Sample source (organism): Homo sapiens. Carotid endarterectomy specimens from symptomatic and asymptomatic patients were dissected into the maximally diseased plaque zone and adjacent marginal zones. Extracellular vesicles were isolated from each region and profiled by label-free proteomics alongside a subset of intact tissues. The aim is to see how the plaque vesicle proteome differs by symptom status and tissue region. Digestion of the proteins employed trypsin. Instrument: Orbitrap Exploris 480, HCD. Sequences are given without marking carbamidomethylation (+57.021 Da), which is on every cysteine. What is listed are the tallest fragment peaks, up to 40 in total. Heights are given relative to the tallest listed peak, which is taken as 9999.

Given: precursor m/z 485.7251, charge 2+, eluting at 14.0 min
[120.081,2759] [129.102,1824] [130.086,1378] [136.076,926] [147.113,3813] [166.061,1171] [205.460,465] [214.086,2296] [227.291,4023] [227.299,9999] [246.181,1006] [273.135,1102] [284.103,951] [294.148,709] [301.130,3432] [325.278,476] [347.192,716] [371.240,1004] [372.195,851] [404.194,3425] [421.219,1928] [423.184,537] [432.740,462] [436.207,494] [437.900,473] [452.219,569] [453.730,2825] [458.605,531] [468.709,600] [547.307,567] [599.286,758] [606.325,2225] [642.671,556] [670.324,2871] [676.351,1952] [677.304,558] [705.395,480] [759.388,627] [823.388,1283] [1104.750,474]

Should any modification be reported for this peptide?
Yes, modified as follows: oxidation on M7.

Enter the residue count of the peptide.
8 residues long.

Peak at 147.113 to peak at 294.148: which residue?
Observed 147.035, residue mass 147.035, matched to methionine (M) with oxidation.

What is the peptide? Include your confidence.
YHAFSAM[Oxidation]K
Estimated probability: 0.99
Competing matches: -

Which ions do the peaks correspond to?
147.113  y1
294.148  y2
452.219  y4
599.286  y5
670.324  y6
404.194  y7++
301.130  b2
677.304  b6
129.102  y1-H2O
130.086  y1-NH3
606.325  y6-CH4SO
372.195  y7-CH4SO++
273.135  a2
453.730  precursor-CH4SO++
120.081  immonium F
136.076  immonium Y

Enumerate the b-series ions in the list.
b2 and b6.

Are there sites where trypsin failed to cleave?
None were missed.

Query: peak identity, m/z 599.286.
The ion y5 gives the peak at m/z 599.286; it corresponds to the last 5 residues (FSAMK), charge 1+.

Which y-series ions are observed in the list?
y1, y2, y4, y5, y6 and y7.